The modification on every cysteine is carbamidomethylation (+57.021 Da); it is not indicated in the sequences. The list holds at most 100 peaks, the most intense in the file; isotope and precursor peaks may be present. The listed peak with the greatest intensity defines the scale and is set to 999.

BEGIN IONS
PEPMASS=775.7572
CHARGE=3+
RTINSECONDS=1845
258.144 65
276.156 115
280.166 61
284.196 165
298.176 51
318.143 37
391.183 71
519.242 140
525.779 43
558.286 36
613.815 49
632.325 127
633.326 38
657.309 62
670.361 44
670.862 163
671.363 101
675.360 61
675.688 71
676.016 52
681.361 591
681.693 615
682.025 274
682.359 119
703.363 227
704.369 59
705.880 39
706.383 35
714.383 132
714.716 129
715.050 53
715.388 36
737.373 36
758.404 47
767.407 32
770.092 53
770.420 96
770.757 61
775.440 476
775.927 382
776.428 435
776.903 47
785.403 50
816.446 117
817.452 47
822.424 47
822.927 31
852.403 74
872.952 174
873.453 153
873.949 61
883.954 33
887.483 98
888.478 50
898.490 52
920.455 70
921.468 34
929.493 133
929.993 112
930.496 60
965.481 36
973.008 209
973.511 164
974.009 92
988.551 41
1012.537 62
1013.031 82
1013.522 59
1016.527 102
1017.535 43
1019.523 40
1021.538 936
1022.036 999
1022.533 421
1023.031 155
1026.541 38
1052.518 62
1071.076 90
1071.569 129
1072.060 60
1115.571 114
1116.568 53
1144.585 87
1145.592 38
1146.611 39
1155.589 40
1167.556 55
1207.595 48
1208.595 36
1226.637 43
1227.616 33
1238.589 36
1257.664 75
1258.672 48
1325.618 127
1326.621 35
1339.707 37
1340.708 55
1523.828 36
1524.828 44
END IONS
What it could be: {"AIVPSLTEEKLQEALAIQDEK": 0.99}
Monoisotopic mass: 2324.2475 Da
Precursor mass error: +1.0 ppm
Intensity explained: 67%
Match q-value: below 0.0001
Protein's organism: Myxococcus xanthus
Order taken from the database: A1-I2, E8-K10, E20-K21
Fragment matches: y18^2+ isotope = 1022.036; y18^2+ = 1021.538; y18^3+ isotope = 681.693; y18^3+ = 681.361; y18^2+ 2nd isotope = 1022.533; y18^3+ 2nd isotope = 682.025; y6 = 703.363; y17^2+ = 973.008; y15^2+ = 872.952; b3 = 284.196; y17^2+ isotope = 973.511; y18^2+ 3rd isotope = 1023.031; y15^2+ isotope = 873.453; y4 = 519.242; y16^2+ = 929.493; y19^3+ = 714.383; y19^3+ isotope = 714.716; y19^2+ isotope = 1071.569; y5 = 632.325; y18^3+ 3rd isotope = 682.359; y7 = 816.446; y2 = 276.156; y16^2+ isotope = 929.993; y9 = 1016.527; y8 = 887.483; y17^2+ 2nd isotope = 974.009; y19^2+ = 1071.076; y10 = 1144.585; y18-H2O^2+ isotope = 1013.031; y11 = 1257.664; y3 = 391.183; y2-H2O = 258.144; y18-H2O^2+ = 1012.537; internal-PSLTEE = 657.309; internal-PSL-H2O = 280.166; y15^2+ 2nd isotope = 873.949; y16^2+ 2nd isotope = 930.496; y6 isotope = 704.369; y19^3+ 2nd isotope = 715.050; internal-PSL = 298.176; y11 isotope = 1258.672; y14^2+ = 822.424; y7 isotope = 817.452; y9 isotope = 1017.535; y5 isotope = 633.326; y10 isotope = 1145.592; y19^3+ 3rd isotope = 715.388; y14^2+ isotope = 822.927

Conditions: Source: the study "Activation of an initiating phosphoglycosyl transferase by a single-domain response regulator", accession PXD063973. Source organism: Myxococcus xanthus DK 1622. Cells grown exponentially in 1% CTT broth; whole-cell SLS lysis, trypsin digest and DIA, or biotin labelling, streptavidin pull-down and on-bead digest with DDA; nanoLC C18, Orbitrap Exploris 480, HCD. Experimental condition: strain: DK1622 background; material: cells. Protease: trypsin. Instrument used: Orbitrap Exploris 480. Fragmentation used: HCD.